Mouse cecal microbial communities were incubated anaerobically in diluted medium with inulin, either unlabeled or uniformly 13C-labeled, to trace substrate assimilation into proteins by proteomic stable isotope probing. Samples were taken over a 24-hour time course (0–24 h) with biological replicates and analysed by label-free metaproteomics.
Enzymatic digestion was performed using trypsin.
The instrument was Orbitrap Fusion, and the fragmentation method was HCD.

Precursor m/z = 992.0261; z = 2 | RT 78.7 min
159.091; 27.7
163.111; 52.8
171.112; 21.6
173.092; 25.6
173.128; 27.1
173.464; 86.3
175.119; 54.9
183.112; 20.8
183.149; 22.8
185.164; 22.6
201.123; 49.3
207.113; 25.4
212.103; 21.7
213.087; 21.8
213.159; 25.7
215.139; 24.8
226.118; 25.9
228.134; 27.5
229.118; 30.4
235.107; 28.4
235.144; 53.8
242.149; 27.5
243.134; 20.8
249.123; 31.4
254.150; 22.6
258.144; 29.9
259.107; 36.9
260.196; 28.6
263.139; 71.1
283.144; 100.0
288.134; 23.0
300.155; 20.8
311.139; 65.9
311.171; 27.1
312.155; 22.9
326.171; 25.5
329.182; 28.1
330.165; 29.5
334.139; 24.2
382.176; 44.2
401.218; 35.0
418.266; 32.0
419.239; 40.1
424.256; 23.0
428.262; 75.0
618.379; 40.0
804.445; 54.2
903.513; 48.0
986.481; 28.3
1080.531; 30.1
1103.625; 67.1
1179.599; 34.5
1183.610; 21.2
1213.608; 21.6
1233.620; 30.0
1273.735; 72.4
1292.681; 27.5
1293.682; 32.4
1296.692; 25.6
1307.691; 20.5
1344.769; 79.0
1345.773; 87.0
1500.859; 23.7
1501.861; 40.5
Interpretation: VYVTEVIVDNFSLLESR
Confidence in the match: highly likely
Modifications: none | Formula: C90H143N21O29 | Monoisotopic mass: 1982.0361 Da | Explained intensity: 17% | Cleavages seen: 5 of 16 | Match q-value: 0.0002
Identified fragments:
  175.119 y(1)
  235.144 a(2)
  263.139 b(2)
  804.445 b(7)
  903.513 b(8)
  1080.531 y(9)
  1179.599 y(10)
  1292.681 y(11)
  1293.682 y(11) M+1
Further peaks fit a co-eluting peptide: YFATGIAGLSVVADSLSAIK (2+, m/z 992.04): y(2) 260.196, b(2) 311.139, b(3) 382.176, y(4) 418.266, y(6) 618.379, y(16) 1500.859